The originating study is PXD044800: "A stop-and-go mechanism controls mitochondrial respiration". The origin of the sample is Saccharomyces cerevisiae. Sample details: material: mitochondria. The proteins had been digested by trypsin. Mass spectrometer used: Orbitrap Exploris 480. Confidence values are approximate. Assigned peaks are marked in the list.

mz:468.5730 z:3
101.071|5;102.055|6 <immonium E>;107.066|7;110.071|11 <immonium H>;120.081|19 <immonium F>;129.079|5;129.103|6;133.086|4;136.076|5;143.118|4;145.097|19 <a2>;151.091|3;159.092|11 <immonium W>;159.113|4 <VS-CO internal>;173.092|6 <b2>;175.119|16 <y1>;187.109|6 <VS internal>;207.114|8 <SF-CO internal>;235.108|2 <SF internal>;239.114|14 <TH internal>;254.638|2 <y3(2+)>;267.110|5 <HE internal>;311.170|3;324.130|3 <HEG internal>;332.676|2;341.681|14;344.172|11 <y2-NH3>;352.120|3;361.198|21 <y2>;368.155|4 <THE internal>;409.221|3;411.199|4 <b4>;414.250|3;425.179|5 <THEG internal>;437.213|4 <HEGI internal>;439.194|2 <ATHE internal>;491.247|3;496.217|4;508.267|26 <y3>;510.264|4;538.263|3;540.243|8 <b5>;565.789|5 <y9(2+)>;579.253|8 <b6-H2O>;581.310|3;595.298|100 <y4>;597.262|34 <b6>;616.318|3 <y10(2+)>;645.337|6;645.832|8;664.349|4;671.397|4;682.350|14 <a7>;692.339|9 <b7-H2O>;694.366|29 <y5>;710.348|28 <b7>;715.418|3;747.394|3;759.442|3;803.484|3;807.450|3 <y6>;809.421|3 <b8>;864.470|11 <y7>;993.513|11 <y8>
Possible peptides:
#1 TATHEGIVSFWR (0.99)
Precursor error: -1.5 ppm
Backbone bonds with an ion: 10 of 11
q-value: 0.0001
Source protein: ADP,ATP carrier protein 1 (AAC1, P04710)
Location: 67-78
Precursor neutral mass: 1402.697 Da
Order not fixed by the main ion series: T1-A2